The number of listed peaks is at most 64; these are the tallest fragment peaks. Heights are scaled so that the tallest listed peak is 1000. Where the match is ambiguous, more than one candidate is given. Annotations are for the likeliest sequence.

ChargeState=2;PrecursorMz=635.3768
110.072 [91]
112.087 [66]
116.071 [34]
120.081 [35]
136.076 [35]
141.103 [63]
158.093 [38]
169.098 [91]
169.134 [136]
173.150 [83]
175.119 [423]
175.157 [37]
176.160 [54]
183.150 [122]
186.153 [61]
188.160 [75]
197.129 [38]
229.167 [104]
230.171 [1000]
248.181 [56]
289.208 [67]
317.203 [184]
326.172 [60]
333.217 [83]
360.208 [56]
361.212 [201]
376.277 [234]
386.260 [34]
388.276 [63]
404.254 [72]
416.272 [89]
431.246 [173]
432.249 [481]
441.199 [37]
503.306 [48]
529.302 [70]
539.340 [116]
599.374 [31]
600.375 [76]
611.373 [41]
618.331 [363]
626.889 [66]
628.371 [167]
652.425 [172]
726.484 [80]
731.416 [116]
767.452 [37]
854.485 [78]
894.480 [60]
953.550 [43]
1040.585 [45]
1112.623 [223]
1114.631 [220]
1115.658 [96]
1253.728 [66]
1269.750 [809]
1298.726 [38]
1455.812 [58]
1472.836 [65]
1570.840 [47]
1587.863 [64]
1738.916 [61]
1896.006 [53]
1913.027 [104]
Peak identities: 376.277: y1 +K[+229.1629]; 539.340: y2 +Y; 652.425: y3 +L; 767.452: y4 +D; 854.485: y5 +S; 953.550: y6 +V; 317.203: b1 +[+229.1629]-S; 416.272: b2 +V; 503.306: b3 +S; 618.331: b4 +D; 731.416: b5 +L; 894.480: b6 +Y; 289.208: a1; 388.276: a2; 1269.750: precursor; 136.076: Imm-Y; 230.171: cleaved tag
Assignment: [+229.1629]-SVSDLYK[+229.1629]
Match probability: 99%
Runners-up: none found
Mods: a TMT 6/10/11-plex tag on the N-terminus and a TMT 6/10/11-plex tag on K7
Error: +0.7 ppm
Share of listed intensity explained: 44%
Cleavages seen: 6 of 6
Neutral mass: 1268.739 Da

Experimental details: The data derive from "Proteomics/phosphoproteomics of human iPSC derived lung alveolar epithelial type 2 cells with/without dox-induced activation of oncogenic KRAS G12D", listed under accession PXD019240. Sample source (organism): Homo sapiens. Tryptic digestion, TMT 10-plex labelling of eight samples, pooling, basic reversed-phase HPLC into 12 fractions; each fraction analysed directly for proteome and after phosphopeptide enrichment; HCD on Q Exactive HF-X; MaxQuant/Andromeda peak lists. Sample conditions: strain: iPSC line with NKX2-1 GFP and SFTPC tdTomato reporters; material: iPSC-derived alveolar epithelial type 2 cells; genotype: doxycycline-inducible KRAS G12D in AAVS1; extract: whole proteome; tmt mix: doxycycline vs vehicle. Proteolysis: trypsin. Tandem mass spectra were obtained on Q Exactive HF-X. Note that fragments of known charge are reported as if singly charged.